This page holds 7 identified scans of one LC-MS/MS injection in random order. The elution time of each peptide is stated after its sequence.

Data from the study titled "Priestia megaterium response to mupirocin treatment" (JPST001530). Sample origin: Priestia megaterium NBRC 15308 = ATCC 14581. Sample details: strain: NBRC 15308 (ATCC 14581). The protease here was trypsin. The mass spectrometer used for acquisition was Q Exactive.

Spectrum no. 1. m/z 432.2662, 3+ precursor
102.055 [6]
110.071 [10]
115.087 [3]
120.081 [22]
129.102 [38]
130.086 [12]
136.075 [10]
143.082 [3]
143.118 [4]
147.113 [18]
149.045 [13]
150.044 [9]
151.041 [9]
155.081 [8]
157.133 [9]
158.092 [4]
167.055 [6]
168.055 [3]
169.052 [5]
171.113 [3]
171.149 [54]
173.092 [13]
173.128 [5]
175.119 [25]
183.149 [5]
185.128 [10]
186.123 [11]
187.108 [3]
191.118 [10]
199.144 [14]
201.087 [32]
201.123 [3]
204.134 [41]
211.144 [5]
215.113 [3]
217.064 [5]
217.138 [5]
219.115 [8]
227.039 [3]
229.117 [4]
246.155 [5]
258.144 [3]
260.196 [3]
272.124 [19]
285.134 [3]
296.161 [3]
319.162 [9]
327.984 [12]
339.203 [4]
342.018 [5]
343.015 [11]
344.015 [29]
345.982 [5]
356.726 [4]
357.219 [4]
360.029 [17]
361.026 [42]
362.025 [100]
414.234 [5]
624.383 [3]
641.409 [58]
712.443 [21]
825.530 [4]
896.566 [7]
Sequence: VVAEALAPIQKR
Estimated probability: 0.99
Alternative assignments: none
Interpreted peaks: 641.409 [y5] | 171.149 [a2] | 175.119 [y1] | 712.443 [y6] | 272.124 [int. AEA] | 199.144 [b2] | 896.566 [y8] | 102.055 [imm E] | 158.092 [y1-NH3] | 356.726 [y6 2+] | 339.203 [int. PIQ] | 825.530 [y7] | 624.383 [y5-NH3]
Eluted at 29.3 min

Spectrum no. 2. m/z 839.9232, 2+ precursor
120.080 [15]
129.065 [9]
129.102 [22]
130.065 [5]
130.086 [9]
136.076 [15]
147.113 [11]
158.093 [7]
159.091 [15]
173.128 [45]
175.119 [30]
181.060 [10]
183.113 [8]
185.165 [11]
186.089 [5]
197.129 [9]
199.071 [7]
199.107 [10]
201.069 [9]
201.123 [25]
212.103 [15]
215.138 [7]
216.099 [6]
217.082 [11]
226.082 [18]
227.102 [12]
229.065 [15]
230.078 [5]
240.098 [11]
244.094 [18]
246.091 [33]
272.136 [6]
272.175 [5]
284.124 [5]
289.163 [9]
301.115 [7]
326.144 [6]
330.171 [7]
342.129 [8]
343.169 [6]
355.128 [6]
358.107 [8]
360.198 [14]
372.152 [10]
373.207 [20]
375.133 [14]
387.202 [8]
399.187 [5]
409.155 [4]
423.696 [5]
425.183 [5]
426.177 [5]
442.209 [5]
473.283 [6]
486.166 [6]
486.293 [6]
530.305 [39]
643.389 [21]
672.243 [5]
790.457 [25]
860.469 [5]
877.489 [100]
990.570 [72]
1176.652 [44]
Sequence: MNEQWISFLGLANR
Estimated probability: 0.99
Alternative assignments: none
Interpreted peaks: 877.489 [y8] | 990.570 [y9] | 173.128 [int. IS-CO] | 1176.652 [y10] | 530.305 [y5] | 246.091 [b2] | 175.119 [y1] | 790.457 [y7] | 201.123 [int. IS] | 643.389 [y6] | 244.094 [int. NE] | 226.082 [int. NE-H2O] | 120.080 [imm F] | 159.091 [imm W] | 229.065 [b2-NH3] | 375.133 [b3] | 360.198 [y3] | 372.152 [int. NEQ] | 289.163 [y2] | 183.113 [int. IS-H2O] | 358.107 [b3-NH3] | 387.202 [int. WIS] | 158.093 [y1-NH3] | 343.169 [y3-NH3] | 473.283 [y4] | 272.136 [y2-NH3] | 216.099 [int. NE-CO] | 486.166 [b4-NH3] | 672.243 [b5-NH3] | 186.089 [int. AN] | 860.469 [y8-NH3]
Eluted at 101.7 min

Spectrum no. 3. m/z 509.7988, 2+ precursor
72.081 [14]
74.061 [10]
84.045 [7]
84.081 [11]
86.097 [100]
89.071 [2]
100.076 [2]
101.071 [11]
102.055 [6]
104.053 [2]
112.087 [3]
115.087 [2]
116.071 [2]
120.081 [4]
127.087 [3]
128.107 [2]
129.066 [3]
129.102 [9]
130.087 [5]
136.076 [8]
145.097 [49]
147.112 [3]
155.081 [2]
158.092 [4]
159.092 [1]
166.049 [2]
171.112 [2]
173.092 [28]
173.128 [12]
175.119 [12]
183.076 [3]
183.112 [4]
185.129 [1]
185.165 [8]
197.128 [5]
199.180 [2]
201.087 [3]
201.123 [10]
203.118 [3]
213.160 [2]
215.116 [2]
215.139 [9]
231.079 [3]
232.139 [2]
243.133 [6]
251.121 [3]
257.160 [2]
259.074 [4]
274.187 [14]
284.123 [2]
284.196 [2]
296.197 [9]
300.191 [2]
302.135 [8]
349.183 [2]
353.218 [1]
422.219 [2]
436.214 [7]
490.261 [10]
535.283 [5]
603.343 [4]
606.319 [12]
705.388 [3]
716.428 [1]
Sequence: ISIVAVSSSR
Estimated probability: 0.99
Alternative assignments: none
Interpreted peaks: 86.097 [imm L/I] | 72.081 [imm V] | 175.119 [y1] | 173.128 [a2] | 606.319 [y6] | 201.123 [b2] | 296.197 [b3-H2O] | 185.165 [int. IV-CO] | 436.214 [y4] | 535.283 [y5] | 158.092 [y1-NH3] | 183.112 [b2-H2O] | 705.388 [y7] | 112.087 [imm R-NH3] | 349.183 [y3] | 213.160 [int. IV] | 300.191 [int. SIV] | 171.112 [int. VA] | 284.196 [int. IVA]
Probably mixed in: TAELISEVR [z=2] - 173.092 [b2] | 274.187 [y2] | 302.135 [b3] | 490.261 [y4] | 603.343 [y5] | 716.428 [y6]
Eluted at 37.2 min

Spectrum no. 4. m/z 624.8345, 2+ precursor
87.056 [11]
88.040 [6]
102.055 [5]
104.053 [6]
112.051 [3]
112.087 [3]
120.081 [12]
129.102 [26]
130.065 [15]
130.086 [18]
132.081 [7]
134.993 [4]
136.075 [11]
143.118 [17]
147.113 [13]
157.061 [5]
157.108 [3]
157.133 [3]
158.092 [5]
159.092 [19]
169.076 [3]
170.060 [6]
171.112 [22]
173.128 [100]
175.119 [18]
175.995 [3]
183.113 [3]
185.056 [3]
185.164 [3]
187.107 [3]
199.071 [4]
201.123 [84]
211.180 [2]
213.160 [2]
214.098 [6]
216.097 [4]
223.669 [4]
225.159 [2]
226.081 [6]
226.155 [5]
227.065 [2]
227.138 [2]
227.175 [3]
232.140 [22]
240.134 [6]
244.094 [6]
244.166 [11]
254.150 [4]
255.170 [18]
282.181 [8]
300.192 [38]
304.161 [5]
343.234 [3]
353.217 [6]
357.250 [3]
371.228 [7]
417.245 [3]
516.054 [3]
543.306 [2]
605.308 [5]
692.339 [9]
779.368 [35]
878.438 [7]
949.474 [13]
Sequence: SLVAVSSGMLER
Estimated probability: 0.99
Alternative assignments: none
Interpreted peaks: 173.128 [a2] | 201.123 [b2] | 300.192 [b3] | 779.368 [y7] | 171.112 [int. VA] | 175.119 [y1] | 143.118 [int. VA-CO] | 949.474 [y9] | 692.339 [y6] | 282.181 [b3-H2O] | 371.228 [b4] | 878.438 [y8] | 353.217 [b4-H2O] | 104.053 [imm M] | 605.308 [y5] | 102.055 [imm E] | 158.092 [y1-NH3] | 304.161 [y2] | 112.087 [imm R-NH3] | 417.245 [y3] | 187.107 [int. VS] | 343.234 [a4] | 183.113 [b2-H2O] | 157.108 [y1-H2O] | 185.164 [int. LV-CO] | 213.160 [int. LV]
Eluted at 59.7 min

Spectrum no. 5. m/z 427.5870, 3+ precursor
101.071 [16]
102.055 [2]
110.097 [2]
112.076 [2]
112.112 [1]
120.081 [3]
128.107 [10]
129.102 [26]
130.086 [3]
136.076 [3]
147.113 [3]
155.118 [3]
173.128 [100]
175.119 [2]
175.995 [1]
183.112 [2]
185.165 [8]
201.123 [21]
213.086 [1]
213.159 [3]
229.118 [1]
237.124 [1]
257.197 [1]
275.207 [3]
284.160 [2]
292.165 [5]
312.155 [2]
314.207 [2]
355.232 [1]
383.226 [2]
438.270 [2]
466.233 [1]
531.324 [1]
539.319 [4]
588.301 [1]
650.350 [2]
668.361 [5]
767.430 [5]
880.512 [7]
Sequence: TVTVLVETYKK
Estimated probability: 0.99
Alternative assignments: none
Interpreted peaks: 173.128 [a2] | 129.102 [y1-H2O] | 201.123 [b2] | 185.165 [int. VL-CO] | 880.512 [y7] | 292.165 [int. YK] | 767.430 [y6] | 668.361 [y5] | 539.319 [y4] | 213.159 [int. VL] | 130.086 [y1-NH3] | 275.207 [y2] | 136.076 [imm Y] | 147.113 [y1] | 650.350 [y5-H2O] | 314.207 [int. TVL] | 284.160 [b3-H2O] | 102.055 [imm E] | 183.112 [b2-H2O] | 438.270 [y3] | 383.226 [b4-H2O] | 257.197 [y2-H2O] | 229.118 [int. VE]
Eluted at 30.9 min

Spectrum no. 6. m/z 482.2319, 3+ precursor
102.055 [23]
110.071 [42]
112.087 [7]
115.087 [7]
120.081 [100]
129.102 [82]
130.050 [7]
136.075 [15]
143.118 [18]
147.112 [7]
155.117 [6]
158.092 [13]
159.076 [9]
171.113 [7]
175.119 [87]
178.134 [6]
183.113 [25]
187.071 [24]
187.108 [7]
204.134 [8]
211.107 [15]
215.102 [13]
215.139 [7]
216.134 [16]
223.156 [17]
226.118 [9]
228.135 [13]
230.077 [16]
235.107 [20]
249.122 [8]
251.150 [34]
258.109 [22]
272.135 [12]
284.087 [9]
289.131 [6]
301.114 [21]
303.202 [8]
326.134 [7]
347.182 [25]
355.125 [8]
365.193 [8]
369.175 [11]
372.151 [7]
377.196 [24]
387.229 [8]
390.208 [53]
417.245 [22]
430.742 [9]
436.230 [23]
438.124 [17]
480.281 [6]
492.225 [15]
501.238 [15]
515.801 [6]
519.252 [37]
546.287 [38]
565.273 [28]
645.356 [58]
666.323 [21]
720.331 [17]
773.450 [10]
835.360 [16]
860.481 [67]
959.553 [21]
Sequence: HLNAEVDFETNR
Estimated probability: 0.99
Alternative assignments: none
Interpreted peaks: 120.081 [imm F] | 175.119 [y1] | 390.208 [y3] | 110.071 [imm H] | 519.252 [y4] | 251.150 [b2] | 565.273 [b5] | 347.182 [b3-H2O] | 102.055 [imm E] | 436.230 [b4] | 666.323 [y5] | 223.156 [a2] | 501.238 [y4-H2O] | 158.092 [y1-NH3] | 272.135 [y2-NH3] | 365.193 [b3] | 112.087 [imm R-NH3]
Eluted at 31.0 min

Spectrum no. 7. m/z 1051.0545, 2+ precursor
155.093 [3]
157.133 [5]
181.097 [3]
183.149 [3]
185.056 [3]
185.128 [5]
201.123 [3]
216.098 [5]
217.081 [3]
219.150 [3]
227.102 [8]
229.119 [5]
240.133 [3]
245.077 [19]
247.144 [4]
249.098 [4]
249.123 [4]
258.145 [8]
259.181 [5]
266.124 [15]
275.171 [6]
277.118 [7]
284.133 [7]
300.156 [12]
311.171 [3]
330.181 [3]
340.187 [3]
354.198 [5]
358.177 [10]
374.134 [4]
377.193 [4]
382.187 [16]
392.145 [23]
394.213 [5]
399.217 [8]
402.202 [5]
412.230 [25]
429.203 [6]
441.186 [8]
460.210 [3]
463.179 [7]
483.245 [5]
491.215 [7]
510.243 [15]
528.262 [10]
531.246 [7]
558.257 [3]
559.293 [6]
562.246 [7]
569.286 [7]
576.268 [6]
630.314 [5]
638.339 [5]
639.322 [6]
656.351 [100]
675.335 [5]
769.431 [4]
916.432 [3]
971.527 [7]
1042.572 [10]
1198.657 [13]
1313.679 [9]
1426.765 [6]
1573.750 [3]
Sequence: ALDEFVIDGVATTIPFHQK
Estimated probability: 0.99
Alternative assignments: none
Interpreted peaks: 656.351 [y5] | 412.230 [y3] | 392.145 [int. DEF] | 245.077 [int. DE] | 382.187 [int. PFH] | 510.243 [int. PFHQ] | 266.124 [int. HQ] | 1198.657 [y11] | 300.156 [b3] | 1042.572 [y9] | 1313.679 [y12] | 258.145 [y2-NH3] | 491.215 [int. DEFV] | 277.118 [int. EF] | 971.527 [y8] | 639.322 [y5-NH3] | 429.203 [b4] | 576.268 [b5] | 559.293 [y4] | 1426.765 [y13] | 275.171 [y2] | 185.128 [b2] | 229.119 [int. LD] | 157.133 [a2] | 675.335 [b6] | 247.144 [int. FV] | 374.134 [int. DEF-H2O] | 769.431 [y6] | 249.123 [int. EF-CO] | 201.123 [int. LD-CO] | 217.081 [int. DE-CO] | 219.150 [int. FV-CO] | 558.257 [b5-H2O]
Eluted at 96.8 min